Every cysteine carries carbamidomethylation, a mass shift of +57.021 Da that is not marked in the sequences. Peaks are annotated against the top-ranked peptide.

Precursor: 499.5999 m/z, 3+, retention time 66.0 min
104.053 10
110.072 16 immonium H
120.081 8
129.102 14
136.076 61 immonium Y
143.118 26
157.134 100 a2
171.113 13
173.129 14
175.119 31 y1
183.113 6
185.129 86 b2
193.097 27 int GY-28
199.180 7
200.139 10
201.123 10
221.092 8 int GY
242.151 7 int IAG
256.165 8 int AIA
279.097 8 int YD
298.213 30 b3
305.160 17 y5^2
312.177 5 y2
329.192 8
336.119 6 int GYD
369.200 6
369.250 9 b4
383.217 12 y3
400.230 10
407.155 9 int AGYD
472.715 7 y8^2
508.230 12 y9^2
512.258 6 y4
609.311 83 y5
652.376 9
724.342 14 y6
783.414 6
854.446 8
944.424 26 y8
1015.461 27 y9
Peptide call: ALLAIAGYDPEAHR
Est. probability: 0.99
Modified residues: none | Molecular formula: C67H105N19O20 | Theoretical neutral mass: 1495.7783 Da | Cleavages seen: 11 of 13 | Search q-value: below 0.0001 | Protein match: Amino acid adenylation domain (Pden_2564, A1B557) | Residues: 1180-1193 | Protein's organism: Paracoccus denitrificans | Measured neutral mass: 1495.778 Da | Order not fixed by the main ion series: A1-L2, G7-Y8

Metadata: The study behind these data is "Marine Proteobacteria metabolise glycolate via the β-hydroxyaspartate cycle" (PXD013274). The sample material stems from Paracoccus denitrificans PD1222. Conditions of this sample: strain: PD1222; material: cells; time: mid-exponential phase; extract: SDS lysate, tryptic peptides (SP3). Digestion of the proteins employed trypsin. Analysis was carried out on Q Exactive.